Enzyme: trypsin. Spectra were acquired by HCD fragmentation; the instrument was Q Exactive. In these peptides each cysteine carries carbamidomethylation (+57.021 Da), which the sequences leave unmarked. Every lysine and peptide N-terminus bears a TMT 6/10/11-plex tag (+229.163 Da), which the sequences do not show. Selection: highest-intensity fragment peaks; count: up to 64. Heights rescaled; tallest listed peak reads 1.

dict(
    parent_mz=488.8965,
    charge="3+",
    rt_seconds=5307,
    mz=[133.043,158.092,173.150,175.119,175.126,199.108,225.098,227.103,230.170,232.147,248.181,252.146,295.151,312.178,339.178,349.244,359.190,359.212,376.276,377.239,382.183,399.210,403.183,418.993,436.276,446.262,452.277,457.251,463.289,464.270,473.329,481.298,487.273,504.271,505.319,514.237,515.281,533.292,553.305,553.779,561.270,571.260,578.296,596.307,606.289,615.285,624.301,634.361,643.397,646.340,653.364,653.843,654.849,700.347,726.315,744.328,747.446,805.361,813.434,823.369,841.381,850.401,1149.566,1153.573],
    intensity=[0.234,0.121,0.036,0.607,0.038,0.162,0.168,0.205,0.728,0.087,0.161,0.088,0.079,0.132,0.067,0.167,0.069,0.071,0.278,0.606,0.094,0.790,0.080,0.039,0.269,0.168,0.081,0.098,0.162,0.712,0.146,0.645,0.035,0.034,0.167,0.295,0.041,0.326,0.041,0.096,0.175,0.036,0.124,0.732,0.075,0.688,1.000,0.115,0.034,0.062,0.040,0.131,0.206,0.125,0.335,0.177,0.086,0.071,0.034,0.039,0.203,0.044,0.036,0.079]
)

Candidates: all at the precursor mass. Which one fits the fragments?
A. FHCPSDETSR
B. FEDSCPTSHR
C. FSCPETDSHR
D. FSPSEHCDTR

C fits best. Compare the matched b and y ions: 2 for A, 4 for B, 11 for C and 3 for D.

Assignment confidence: 99%
Peak assignments: Imm-C(cam) (133.04); y_1-NH3 (158.09); y_1 (175.12); int PE-CO (199.11); int SH (225.10); int PE (227.10); cleaved tag (230.17); y_2-NH3 (295.15); y_2 (312.18); a_1 (349.24); b_1 (377.24); y_3-NH3 (382.18); y_3 (399.21); a_2 (436.28); b_2-H2O (446.26); b_2 (464.27); y_4 (514.24); a_3 (596.31); b_3-H2O (606.29); y_5 (615.29); b_3 (624.30); y_6-H2O (726.32); y_6 (744.33); y_7-H2O (823.37); y_7 (841.38); b_5 (850.40)